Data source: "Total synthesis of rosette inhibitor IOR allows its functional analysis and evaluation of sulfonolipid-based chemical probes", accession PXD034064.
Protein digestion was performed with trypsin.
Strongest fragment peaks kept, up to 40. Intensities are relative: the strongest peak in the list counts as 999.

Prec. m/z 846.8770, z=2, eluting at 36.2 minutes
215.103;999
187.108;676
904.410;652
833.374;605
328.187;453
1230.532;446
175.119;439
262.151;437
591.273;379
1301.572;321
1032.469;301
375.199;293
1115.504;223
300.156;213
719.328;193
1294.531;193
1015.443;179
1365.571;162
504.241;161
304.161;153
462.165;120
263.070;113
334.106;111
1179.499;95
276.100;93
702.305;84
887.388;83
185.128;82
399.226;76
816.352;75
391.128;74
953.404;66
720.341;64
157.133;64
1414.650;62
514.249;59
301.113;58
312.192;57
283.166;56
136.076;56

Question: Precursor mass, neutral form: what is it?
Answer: The value is 1691.739 Da, the product of (m/z − 1.00728) and 2.

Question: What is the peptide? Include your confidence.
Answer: DVLADM[Oxidation]QANQSEAER
Confidence in the match: confident, 99%
Also possible: none close

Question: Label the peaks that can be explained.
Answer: 157.133 is int. LA-CO, 175.119 is y1, 185.128 is int. LA, 187.108 is a2, 215.103 is b2, 263.070 is int. DM[Oxidation], 276.100 is int. M[Oxidation]Q, 300.156 is int. LAD, 304.161 is y2, 328.187 is b3, 334.106 is int. ADM[Oxidation], 375.199 is y3, 391.128 is int. DM[Oxidation]Q, 399.226 is b4, 462.165 is int. ADM[Oxidation]Q, 504.241 is y4, 514.249 is b5, 591.273 is y5, 702.305 is y6-NH3, 719.328 is y6, 816.352 is y7-NH3, 833.374 is y7, 887.388 is y8-NH3, 904.410 is y8, 1015.443 is y9-NH3, 1032.469 is y9, 1115.504 is y10-CH4SO, 1179.499 is y10, 1230.532 is y11-CH4SO, 1294.531 is y11, 1301.572 is y12-CH4SO, 1365.571 is y12, 1414.650 is y13-CH4SO